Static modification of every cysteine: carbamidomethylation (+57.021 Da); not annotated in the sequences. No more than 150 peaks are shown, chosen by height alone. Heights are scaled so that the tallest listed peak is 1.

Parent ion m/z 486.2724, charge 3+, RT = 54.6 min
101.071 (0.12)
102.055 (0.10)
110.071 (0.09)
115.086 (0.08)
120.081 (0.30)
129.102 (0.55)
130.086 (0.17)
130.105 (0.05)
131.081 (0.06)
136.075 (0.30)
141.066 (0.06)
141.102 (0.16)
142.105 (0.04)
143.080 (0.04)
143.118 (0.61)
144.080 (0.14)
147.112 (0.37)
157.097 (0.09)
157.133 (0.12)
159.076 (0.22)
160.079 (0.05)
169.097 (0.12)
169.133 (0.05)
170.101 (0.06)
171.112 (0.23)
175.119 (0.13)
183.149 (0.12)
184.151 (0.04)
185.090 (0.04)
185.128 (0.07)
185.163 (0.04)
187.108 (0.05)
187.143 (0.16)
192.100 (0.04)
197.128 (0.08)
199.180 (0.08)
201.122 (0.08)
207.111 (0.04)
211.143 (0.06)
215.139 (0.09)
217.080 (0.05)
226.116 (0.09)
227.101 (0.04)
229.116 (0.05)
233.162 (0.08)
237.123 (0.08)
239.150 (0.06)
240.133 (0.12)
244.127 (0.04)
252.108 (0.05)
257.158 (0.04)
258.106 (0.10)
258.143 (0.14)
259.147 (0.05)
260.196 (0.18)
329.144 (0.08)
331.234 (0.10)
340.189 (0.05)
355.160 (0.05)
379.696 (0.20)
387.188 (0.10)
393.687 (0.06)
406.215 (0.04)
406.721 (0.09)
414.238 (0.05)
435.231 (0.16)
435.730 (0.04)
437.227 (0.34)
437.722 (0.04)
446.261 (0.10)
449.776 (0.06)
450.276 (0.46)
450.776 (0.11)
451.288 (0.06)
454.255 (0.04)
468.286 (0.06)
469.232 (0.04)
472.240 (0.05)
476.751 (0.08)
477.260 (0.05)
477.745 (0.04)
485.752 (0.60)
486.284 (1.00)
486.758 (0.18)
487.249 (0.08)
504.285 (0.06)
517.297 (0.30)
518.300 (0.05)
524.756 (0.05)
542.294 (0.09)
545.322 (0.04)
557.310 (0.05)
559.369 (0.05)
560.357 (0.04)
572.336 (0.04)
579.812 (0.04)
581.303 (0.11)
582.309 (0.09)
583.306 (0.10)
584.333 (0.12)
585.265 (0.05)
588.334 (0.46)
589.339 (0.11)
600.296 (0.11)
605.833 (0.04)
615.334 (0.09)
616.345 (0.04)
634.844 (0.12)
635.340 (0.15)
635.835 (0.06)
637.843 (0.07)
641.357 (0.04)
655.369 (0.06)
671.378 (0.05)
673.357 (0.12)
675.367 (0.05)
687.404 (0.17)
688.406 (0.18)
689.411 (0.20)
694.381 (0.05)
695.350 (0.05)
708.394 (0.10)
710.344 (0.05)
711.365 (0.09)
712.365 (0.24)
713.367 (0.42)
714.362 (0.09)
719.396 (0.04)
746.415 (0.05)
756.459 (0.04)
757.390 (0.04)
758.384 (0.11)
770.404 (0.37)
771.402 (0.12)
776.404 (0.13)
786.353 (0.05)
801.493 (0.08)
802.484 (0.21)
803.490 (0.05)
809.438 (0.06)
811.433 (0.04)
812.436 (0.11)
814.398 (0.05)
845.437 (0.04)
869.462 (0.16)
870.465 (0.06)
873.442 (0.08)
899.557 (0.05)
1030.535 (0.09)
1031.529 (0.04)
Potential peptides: {"AVQKDIDVAADALK": "secure"}
PTMs: none
Formula: C63H109N17O22
Error: +1.4 ppm
Explained intensity: 29%
Bonds covered: 12 of 13
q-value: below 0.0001
Species: Bacteroides intestinalis
Residues whose order the peaks leave open: A1-V2
Fragment assignments: {"143.118": "a2", "129.102": "y1-H2O", "588.334": "y6", "770.404": "b7", "147.112": "y1", "517.297": "y5", "171.112": "b2", "260.196": "y2", "130.086": "y1-NH3", "687.404": "y7", "869.462": "b8", "635.340": "y12-NH3^2", "771.402": "b7+i", "101.071": "Q immonium", "634.844": "y12-H2O^2", "589.339": "y6+i", "446.261": "y4", "331.234": "y3", "258.106": "internal AAD", "1030.535": "y10", "542.294": "b5", "329.144": "internal AADA", "870.465": "b8+i", "655.369": "b6", "472.240": "internal KDID", "518.300": "y5+i", "130.105": "y1-H2O+i", "579.812": "y11^2"}

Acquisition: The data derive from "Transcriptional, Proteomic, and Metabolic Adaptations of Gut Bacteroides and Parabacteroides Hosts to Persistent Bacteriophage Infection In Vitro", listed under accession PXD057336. Digestion of the proteins employed trypsin. Fragmentation by HCD; spectra measured on Orbitrap Exploris 480.